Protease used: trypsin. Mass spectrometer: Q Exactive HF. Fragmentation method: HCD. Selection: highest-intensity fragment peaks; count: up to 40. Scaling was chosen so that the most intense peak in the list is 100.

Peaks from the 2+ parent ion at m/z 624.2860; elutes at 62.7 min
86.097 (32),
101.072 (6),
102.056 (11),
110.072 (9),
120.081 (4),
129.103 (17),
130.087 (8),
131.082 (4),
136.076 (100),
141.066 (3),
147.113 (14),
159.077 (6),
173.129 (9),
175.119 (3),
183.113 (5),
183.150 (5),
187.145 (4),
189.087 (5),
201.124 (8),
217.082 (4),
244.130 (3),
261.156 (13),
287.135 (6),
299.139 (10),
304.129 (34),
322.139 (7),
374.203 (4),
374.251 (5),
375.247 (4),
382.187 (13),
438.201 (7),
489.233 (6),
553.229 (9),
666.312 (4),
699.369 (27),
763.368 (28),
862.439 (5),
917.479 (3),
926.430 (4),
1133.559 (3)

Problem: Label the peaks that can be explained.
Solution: 147.113 (y1) | 438.201 (y4) | 553.229 (y5) | 666.312 (y6) | 763.368 (y7) | 382.187 (y7^2) | 926.430 (y8) | 159.077 (b2) | 322.139 (b3) | 129.103 (y1-H2O) | 130.087 (y1-NH3) | 374.203 (y4-CH4SO) | 489.233 (y5-CH4SO) | 699.369 (y7-CH4SO) | 141.066 (b2-H2O) | 304.129 (b3-H2O) | 131.082 (a2) | 86.097 (imm. L/I) | 136.076 (imm. Y)

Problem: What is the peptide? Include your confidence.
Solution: GTYYPLDGM[Oxidation]SK
Confidence: 99%